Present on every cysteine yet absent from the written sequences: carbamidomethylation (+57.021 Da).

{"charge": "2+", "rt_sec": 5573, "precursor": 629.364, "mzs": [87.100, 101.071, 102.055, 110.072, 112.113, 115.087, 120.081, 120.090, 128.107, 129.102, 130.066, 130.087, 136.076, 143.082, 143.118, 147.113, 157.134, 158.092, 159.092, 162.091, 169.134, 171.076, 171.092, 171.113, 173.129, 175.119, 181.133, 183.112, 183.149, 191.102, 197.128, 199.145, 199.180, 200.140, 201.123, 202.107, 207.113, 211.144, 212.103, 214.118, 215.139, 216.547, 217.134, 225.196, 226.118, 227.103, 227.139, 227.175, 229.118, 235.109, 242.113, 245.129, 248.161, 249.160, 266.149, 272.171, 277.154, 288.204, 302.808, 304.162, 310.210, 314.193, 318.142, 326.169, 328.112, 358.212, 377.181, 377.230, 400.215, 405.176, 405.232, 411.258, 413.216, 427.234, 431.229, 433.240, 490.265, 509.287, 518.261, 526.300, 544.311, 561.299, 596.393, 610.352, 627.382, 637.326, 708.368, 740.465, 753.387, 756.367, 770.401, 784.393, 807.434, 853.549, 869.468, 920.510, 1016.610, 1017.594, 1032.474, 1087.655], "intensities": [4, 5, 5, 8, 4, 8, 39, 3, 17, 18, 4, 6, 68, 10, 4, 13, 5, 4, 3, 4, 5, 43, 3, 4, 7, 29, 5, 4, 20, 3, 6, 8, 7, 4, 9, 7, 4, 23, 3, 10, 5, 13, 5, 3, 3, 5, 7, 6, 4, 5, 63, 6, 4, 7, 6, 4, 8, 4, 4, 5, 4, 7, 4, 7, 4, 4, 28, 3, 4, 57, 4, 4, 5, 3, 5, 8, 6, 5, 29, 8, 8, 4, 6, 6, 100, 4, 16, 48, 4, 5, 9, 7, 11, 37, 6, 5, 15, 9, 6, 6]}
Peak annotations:
175.119	y1 +R
304.162	y2 +E
627.382	y5 +PLL
314.193	y5^2
740.465	y6 +I
853.549	y7 +L
1016.610	y8 +Y
1087.655	y9 +A
171.076	b2 +[Delta:H(2)C(2)]-SG
242.113	b3 +A
405.176	b4 +Y
518.261	b5 +L
158.092	y1-17
400.215	y3-17
610.352	y5-17
143.082	a2
214.118	a3
377.181	a4
490.265	a5
183.149	int(IP-28)
199.180	int(LI-28)
207.113	int(AY-28)
211.144	int(IP)
227.175	int(LI)
235.109	int(AY)
249.160	int(YL-28)
277.154	int(YL)
102.055	immonium E
136.076	immonium Y
Candidate peptides:
1) [Delta:H(2)C(2)]-SGAYLIPLLER [85%]
2) something else [15%]
Mods: an acetaldehyde adduct on the N-terminus
Calculated mass: 1256.7129 Da
Bond coverage: 7 of 10
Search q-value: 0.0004
Measured neutral mass: 1256.713 Da
Order taken from the database: S1-G2, P7-L9

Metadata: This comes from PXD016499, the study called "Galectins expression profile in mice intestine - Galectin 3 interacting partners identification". Sample species: Mus musculus. Conditions of this sample: strain: C57BL/6; material: jejunum enterocytes. Protease: trypsin. Method used for fragmentation: HCD.